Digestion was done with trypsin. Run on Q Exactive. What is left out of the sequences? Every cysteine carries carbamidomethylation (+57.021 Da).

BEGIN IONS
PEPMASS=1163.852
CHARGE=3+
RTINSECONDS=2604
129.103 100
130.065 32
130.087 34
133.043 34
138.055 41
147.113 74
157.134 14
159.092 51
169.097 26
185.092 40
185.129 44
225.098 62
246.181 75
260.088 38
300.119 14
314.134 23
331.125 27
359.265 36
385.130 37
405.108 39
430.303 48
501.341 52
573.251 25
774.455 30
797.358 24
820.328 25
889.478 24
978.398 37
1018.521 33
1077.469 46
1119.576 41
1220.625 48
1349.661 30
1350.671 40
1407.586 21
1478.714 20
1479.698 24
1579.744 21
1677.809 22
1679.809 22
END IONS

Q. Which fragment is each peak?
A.
- 147.113: y(1)
- 246.181: y(2)
- 359.265: y(3)
- 430.303: y(4)
- 501.341: y(5)
- 774.455: y(7)
- 889.478: y(8)
- 1018.521: y(9)
- 1119.576: y(10)
- 1220.625: y(11)
- 1349.661: y(12)
- 1478.714: y(13)
- 1579.744: y(14)
- 820.328: b(6)
- 978.398: b(8)
- 1077.469: b(9)
- 1407.586: b(13)
- 129.103: y(1)-H2O
- 130.087: y(1)-NH3
- 157.134: internal AL-CO
- 185.129: internal AL
- 260.088: internal SGD
- 331.125: internal SGDA
- 405.108: internal CDE
- 133.043: imm. C(cam)
- 159.092: imm. W
- 1350.671: y(12) 13C

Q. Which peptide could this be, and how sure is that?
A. TKCDEWSAVSGDALECTTEETTEDCIAAIVK (secure, 99%)

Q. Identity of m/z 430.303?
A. m/z 430.303 is labelled y(4), which refers to the last 4 residues (AIVK), charge 1+.

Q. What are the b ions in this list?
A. b6, b8, b9 and b13.

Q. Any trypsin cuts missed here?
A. Yes, 1: after K2.